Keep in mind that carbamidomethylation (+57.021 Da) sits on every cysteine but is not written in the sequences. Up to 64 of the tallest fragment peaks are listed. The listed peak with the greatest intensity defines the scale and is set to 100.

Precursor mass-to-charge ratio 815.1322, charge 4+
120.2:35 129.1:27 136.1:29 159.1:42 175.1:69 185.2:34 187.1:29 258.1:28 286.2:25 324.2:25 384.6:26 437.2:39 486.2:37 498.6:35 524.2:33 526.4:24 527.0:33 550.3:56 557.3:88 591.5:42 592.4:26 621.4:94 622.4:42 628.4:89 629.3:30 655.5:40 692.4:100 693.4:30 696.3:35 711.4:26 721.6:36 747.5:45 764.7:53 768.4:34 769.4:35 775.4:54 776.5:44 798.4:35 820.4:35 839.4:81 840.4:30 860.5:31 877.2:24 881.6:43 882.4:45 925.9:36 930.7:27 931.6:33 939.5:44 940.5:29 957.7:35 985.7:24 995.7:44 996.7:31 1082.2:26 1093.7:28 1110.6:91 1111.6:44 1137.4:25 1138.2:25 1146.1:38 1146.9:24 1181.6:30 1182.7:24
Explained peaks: y_1 at 175.1, y_3 at 437.2, y_4 at 550.3, y_5 at 621.4, y_6 at 692.4, y_7 at 839.4, y_16^2+ at 957.7, b_6 at 768.4, b_8^2+ at 498.6, b_9 at 1110.6, b_15^2+ at 939.5, b_19^2+ at 1146.1, b_19^3+ at 764.7, b_15-H2O^2+ at 930.7, b_19-H2O^2+ at 1137.4, Imm-F at 120.2, Imm-Y at 136.1, Imm-W at 159.1, y_5 isotope at 622.4, y_6 isotope at 693.4, y_7 isotope at 840.4, b_9 isotope at 1111.6
Call: IDWHTDLNDPHVRDYINGEQFAALM(ox)DR (prob. 99%)
Mods: oxidation on M25
Molecular formula: C142H209N41O46S
Calculated monoisotopic mass: 3256.4996 Da
Mass error: +0.0 ppm
Backbone bonds with an ion: 12 of 26
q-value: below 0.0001
Measured neutral mass: 3256.500 Da
Order not shown by the fragments: I1-D6, L7-N8, P10-H11, V12-Y15, I16-E19, M25-D26

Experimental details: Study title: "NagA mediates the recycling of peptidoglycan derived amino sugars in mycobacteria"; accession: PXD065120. Biological source: Mycolicibacterium smegmatis. Conditions of this sample: material: whole cells; medium: Middlebrook 7H9; time: mid-exponential phase (OD600 0.8); genotype: nagA deletion mutant. Protease used: trypsin. Instrument | Orbitrap Fusion. Fragment tolerance: 0.5 m/z.